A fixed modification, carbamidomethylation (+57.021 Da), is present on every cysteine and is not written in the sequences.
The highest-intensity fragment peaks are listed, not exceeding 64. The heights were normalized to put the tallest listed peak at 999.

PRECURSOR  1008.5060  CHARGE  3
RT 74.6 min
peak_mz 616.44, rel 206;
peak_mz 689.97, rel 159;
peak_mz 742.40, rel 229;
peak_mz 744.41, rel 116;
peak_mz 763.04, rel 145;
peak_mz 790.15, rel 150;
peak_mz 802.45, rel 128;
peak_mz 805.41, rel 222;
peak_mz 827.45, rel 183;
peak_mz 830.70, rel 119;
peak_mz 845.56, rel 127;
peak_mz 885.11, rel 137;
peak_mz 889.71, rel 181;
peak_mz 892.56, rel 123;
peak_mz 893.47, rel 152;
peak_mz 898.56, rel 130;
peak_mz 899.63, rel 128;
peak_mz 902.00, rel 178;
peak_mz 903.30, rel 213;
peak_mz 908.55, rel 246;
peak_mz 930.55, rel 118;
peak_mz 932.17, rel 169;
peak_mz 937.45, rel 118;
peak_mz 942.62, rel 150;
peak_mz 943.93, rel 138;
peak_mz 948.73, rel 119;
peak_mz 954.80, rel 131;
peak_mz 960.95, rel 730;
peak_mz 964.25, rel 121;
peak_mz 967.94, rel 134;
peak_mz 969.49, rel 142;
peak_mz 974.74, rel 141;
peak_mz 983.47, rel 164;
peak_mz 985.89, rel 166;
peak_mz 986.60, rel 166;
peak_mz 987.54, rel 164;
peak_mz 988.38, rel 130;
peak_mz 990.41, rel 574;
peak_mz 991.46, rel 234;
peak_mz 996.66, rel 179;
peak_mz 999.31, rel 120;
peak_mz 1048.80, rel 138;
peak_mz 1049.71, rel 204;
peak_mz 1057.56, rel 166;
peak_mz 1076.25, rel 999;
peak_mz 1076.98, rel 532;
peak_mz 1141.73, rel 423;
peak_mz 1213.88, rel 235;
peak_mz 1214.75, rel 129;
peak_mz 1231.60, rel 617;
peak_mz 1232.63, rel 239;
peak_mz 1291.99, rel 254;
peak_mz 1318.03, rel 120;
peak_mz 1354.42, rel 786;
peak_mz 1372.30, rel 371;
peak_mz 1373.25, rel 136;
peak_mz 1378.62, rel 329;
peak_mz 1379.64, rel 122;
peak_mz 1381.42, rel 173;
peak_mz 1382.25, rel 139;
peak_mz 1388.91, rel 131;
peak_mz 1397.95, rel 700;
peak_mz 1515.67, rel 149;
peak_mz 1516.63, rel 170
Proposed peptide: TKSPQTVSVTAETDTVFPCEATGKPKPF (highly likely)
Modifications: only the fixed ones
Chemical formula: C133H211N33O45S
Precursor error: +0.1 ppm
Explained intensity: 34%
Cleavages seen: 10 of 27
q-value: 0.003
Protein match: Matrix-remodeling-associated protein 5 (MXRA5, Q9NR99)
Protein's organism: Homo sapiens
Neutral mass: 3022.496 Da
Order not fixed by the main ion series: T1-K2, P4-V7, S8-V9, T10-D14, T15-V16, P18-E20, A21-G23, K24-K26, P27-F28
Assignments: 616.44 = y5, 689.97 = y12²⁺, 742.40 = b7, 790.15 = y14²⁺, 827.45 = y8-H2O, 845.56 = y8, 1048.80 = y19²⁺, 1141.73 = y21²⁺, 1231.60 = y11, 1232.63 = y11 isotope, 1354.42 = y25²⁺, 1372.30 = b26-H2O²⁺, 1378.62 = y12, 1379.64 = y12 isotope, 1381.42 = b26²⁺, 1397.95 = y26²⁺

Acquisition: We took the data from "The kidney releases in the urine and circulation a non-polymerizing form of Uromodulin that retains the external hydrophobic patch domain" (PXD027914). Sample species: Homo sapiens. Experimental condition: method: Orbitrap Fusion Lumos, chymotrypsin digest, CID. Digested with chymotrypsin. Fragment ions were generated by CID. Fragment masses are of low resolution, good to about 0.5 m/z.